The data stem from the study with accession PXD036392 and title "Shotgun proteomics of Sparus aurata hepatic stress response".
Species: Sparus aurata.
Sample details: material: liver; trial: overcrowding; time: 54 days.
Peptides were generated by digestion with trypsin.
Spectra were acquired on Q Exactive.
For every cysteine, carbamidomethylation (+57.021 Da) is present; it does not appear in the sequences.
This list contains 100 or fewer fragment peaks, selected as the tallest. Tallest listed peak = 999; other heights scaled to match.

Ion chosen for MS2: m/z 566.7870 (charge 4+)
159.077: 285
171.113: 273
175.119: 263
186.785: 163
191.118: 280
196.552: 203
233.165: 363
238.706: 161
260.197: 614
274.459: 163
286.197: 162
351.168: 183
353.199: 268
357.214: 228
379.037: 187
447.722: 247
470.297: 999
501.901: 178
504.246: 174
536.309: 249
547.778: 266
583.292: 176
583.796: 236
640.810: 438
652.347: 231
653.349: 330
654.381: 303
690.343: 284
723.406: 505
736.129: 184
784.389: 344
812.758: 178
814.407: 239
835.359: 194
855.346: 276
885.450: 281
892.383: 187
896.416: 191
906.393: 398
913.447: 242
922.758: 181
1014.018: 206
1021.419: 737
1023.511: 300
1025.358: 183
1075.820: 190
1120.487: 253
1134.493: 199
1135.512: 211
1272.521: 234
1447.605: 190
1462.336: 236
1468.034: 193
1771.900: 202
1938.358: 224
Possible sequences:
- KLDLPSCAVDAASERDFELK - 99%
Modifications: only the fixed ones; Molecular formula: C97H158N26O34S; Monoisotopic mass: 2263.1154 Da; Mass error: +1.5 ppm; Source protein: Beta-ureidopropionase (UPB1, A0A671XIF1); Protein positions: 36-55; Taxon: Sparus aurata; Observed mass: 2263.119 Da
Fragment ions: y2+ at 260.20; y4+ at 536.31; y8+ at 1023.51; y9++ at 547.78; y10++ at 583.29; y11++ at 640.81; y12++ at 690.34; b3+ at 357.21; b4+ at 470.30; b6+ at 654.38; b7+ at 814.41; b8+ at 885.45; y10++ M+1 at 583.80